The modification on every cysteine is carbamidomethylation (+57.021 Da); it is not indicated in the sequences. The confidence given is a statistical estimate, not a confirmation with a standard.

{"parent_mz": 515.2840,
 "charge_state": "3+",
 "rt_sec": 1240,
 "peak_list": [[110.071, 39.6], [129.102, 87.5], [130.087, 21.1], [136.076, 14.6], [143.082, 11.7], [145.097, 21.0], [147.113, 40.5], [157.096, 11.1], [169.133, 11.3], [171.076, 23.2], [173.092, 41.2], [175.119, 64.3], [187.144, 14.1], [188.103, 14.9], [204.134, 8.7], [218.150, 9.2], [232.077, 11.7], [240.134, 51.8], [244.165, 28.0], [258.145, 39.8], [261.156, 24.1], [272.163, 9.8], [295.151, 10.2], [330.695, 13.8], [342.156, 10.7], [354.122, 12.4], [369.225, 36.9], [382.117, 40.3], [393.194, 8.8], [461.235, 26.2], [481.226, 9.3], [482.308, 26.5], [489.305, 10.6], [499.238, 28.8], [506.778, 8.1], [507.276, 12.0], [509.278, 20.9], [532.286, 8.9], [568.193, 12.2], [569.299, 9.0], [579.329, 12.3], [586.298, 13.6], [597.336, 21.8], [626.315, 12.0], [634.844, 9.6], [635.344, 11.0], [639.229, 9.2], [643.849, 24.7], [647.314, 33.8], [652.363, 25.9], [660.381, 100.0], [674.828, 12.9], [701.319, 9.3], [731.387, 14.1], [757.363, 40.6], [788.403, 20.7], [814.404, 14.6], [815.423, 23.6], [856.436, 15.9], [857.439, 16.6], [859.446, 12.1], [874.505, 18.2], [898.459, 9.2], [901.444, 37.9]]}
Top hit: EKEQLLREELEK (0.90)
Elemental formula: C66H114N18O24
Monoisotopic mass: 1542.8253 Da
Precursor error: +3.1 ppm
Share of listed intensity explained: 25%
From protein: Trichohyalin (TCHH, A0A3Q1LZM5)
Residues: 440-451
Observed mass: 1542.830 Da
Order not fixed by the main ion series: E1-K2, Q4-R7, E8-L10
Fragment ions:
y1-H2O	129.10
y1-NH3	130.09
y1	147.11
b2-H2O	240.13
b2	258.15
p-H2O(3+)	509.28
b9-H2O(2+)	569.30
y9(2+)	579.33
b10(2+)	634.84
y10-NH3(2+)	635.34
y10(2+)	643.85
y5	647.31
Probably mixed in: TAVCDIPPR, charge 2, m/z 514.76; its peaks: b2 173.09, y1 175.12, y3 369.23, y4 482.31, y5 597.34, y6 757.36, y7 856.44

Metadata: Derived from Bos taurus. The study follows how the rumen epithelium of dairy calves changes in protein make-up from birth to after weaning. Male Holstein calves were sampled at day 0, 30, 60 and 90 of age, five per age. Their rumen epithelium was profiled by label-free shotgun proteomics. Recorded for this sample: strain: Holstein; material: rumen epithelium. Proteolysis was carried out with trypsin. How were the spectra acquired? On Q Exactive HF, using HCD.